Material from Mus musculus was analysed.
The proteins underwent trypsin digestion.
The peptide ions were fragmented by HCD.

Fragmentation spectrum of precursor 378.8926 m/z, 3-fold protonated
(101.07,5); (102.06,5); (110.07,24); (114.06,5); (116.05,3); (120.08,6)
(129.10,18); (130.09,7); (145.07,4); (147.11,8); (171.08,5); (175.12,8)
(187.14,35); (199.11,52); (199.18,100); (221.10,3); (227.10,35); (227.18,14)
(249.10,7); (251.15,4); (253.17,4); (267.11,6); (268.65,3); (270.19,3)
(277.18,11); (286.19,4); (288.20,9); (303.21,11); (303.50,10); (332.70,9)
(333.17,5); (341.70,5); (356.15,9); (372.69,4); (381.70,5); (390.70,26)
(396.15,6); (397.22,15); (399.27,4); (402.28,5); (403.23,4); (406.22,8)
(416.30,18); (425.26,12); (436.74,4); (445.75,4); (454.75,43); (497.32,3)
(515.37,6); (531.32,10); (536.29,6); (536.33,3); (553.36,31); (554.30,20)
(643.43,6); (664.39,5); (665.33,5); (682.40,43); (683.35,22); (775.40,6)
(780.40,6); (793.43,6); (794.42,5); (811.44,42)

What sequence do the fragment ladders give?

The 3+ precursor at m/z 378.8926 corresponds to a neutral mass of 1133.656 Da.

y fragments, read from the C-terminus, starting with one water and one proton (19.018):
y1 147.11: +128.09 = K
y2 303.21: +156.10 = R
y3 416.30: +113.09 = L/I
y4 553.36: +137.06 = H
y5 682.40: +129.04 = E
y6 811.44: +129.04 = E
Whole peptide (MH+) minus the last y ion: 323.22 = an open gap

From these steps alone: {323.22}EEHLRK. Any L could be I.

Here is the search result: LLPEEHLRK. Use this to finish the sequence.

- LLP: calculated 323.221, observed 323.22
Total: 1133.656 Da calculated, 1133.656 Da from the precursor.

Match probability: 99%
Ions assigned: a2 = 199.18, int(PE-28) = 199.11, y5 = 682.40, y7^2+ = 454.75, y6 = 811.44, int(PE) = 227.10, y4 = 553.36, imm. H = 110.07, y3 = 416.30, y1-18 = 129.10, y6-18^2+ = 397.22, b2 = 227.18, y2 = 303.21, y4^2+ = 277.18, y7^3+ = 303.50, y5-18^2+ = 332.70, int(PEE) = 356.15, y1 = 147.11, y6^2+ = 406.22, y1-17 = 130.09, int(EH-18) = 249.10, int(EEH) = 396.15, int(EH) = 267.11, y6-18 = 793.43, int(EHLR) = 536.29, y5^2+ = 341.70, y5-18 = 664.39, y6-17 = 794.42, imm. E = 102.06, int(HL) = 251.15, y2-17 = 286.19, y3-17 = 399.27, y7-18^2+ = 445.75, y4-17 = 536.33, int(LR) = 270.19